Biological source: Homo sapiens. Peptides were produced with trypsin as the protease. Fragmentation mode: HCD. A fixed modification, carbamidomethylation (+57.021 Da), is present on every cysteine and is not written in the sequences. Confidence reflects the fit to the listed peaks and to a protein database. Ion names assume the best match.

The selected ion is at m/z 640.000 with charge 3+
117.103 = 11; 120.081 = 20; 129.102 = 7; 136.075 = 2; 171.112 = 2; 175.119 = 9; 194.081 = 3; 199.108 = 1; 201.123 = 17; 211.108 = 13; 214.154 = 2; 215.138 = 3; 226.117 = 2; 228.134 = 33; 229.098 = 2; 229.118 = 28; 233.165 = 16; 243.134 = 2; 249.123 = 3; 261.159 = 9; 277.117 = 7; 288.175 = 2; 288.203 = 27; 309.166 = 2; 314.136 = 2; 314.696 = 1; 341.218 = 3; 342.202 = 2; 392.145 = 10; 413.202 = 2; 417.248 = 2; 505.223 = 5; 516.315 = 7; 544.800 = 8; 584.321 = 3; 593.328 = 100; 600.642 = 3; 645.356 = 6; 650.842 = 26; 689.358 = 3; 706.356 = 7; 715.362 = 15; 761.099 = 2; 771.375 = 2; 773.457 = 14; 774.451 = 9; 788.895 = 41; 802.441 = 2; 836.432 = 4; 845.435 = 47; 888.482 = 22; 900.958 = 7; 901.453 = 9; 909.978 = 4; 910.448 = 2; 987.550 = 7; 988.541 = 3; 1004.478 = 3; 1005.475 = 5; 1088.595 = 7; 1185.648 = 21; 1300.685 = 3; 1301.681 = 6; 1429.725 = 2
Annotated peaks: 175.119 y1 +R; 288.203 y2 +I; 417.248 y3 +E; 516.315 y4 +V; 645.356 y5 +E; 773.457 y6 +K; 888.482 y7 +D; 987.550 y8 +V; 1088.595 y9 +T; 544.800 y9²⁺; 1185.648 y10 +P; 593.328 y10²⁺; 1300.685 y11 +D; 650.842 y11²⁺; 1429.725 y12 +E; 715.362 y12²⁺; 788.895 y13²⁺ +F; 845.435 y14²⁺ +L; 228.134 b2 +VQ; 341.218 b3 +L; 584.321 y10-H2O²⁺; 706.356 y12-H2O²⁺; 836.432 y14-H2O²⁺; 900.958 y15-NH3²⁺; 211.108 b2-NH3; 171.112 int(PT-CO); 199.108 int(PT); 201.123 int(TV); 215.138 int(EI-CO); 229.118 int(EV); 233.165 int(LF-CO); 243.134 int(EI); 249.123 int(FE-CO); 261.159 int(LF); 277.117 int(FE); 314.136 int(DPT); 342.202 int(VEI); 392.145 int(FED); 413.202 int(DPTV); 120.081 imm(F); 901.453 y15-NH3²⁺ iso1; 1301.681 y11 iso1
Possible peptides:
#1 VQLFEDPTVDKEVEIR picked at isotope +1 60%
#2 VQ(+0.98)LFEDPTVDKEVEIR 25%
Protein: CDK-activating kinase assembly factor MAT1 (MNAT1, P51948)
Protein positions: 60-75
Species: Homo sapiens
Neutral mass: 1916.978 Da (M+1 peak)